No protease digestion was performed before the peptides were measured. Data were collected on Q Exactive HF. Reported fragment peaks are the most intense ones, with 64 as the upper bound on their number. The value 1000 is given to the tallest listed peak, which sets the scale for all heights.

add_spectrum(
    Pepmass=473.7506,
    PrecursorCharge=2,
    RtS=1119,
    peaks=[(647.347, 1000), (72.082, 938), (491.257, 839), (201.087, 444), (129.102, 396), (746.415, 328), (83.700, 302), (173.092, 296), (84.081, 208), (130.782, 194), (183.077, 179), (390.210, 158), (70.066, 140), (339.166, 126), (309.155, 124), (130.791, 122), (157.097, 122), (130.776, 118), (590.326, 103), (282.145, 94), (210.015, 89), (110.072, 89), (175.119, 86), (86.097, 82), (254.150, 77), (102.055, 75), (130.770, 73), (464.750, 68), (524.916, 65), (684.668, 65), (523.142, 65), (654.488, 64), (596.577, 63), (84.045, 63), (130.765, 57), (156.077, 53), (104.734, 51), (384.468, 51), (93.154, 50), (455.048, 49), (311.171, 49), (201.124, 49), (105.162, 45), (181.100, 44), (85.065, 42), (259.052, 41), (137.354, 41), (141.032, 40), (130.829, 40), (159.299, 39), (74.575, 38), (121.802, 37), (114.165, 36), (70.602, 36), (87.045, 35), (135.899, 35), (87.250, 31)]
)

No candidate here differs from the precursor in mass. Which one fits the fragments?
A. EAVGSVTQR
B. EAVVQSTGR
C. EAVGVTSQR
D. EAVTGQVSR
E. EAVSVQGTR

C
Series b and y, matched ions: 5 for A, 4 for B, 7 for C, 4 for D and 4 for E.

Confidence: 0.99
Labelled peaks: 647.347 y6, 72.082 imm V, 491.257 y4, 201.087 b2, 129.102 internal VG-CO, 746.415 y7, 173.092 a2, 183.077 b2-H2O, 390.210 y3, 339.166 b4-H2O, 157.097 internal VG, 590.326 y5, 282.145 b3-H2O, 175.119 y1, 102.055 a1, 464.750 parent-H2O++, 84.045 imm E-H2O, 201.124 internal VT